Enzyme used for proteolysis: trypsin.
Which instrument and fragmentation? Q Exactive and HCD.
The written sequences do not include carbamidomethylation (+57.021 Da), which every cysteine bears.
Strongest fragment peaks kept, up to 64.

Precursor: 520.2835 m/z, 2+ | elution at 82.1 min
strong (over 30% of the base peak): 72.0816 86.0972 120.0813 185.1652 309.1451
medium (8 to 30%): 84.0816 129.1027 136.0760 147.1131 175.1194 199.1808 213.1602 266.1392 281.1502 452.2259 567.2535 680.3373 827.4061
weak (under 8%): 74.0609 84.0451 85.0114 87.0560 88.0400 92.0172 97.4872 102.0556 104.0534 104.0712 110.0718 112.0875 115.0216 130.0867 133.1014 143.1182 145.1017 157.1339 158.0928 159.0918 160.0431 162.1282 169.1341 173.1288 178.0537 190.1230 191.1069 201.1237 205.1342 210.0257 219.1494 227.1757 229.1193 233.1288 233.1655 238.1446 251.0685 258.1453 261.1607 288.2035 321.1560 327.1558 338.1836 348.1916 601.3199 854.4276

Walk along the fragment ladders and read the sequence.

The precursor sits at m/z 520.2835 with charge 2+, so the neutral mass is 1038.552 Da.

The y series goes from the C-terminus, and its starting value is water plus a proton (19.018):
y1 175.1194: +156.1016 = R
y2 338.1836: +163.0642 = Y
y3 452.2259: +114.0423 = N
y4 567.2535: +115.0276 = D
y5 680.3373: +113.0838 = L/I
y6 827.4061: +147.0688 = F
Going from the last y ion to the whole peptide (MH+): 212.15 = perhaps L/I + V (order unknown)

Sequence with mass gaps: (212.15 Da)FLDNYR. Leu and Ile weigh the same, so both are written L.

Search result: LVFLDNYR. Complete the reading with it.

LV accounts for the 212.15 gap (calc. 212.152).
The peptide's calculated mass is 1038.550 Da.

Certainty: 0.99
Peak annotations: 72.0816 = imm V | 86.0972 = imm L/I | 87.0560 = imm N | 88.0400 = imm D | 112.0875 = imm R-NH3 | 120.0813 = imm F | 136.0760 = imm Y | 158.0928 = y1-NH3+ | 175.1194 = y1+ | 185.1652 = a2+ | 201.1237 = internal-LD-CO | 213.1602 = b2+ | 229.1193 = internal-LD | 233.1655 = internal-FL-CO | 261.1607 = internal-FL | 321.1560 = y2-NH3+ | 338.1836 = y2+ | 452.2259 = y3+ | 567.2535 = y4+ | 680.3373 = y5+ | 827.4061 = y6+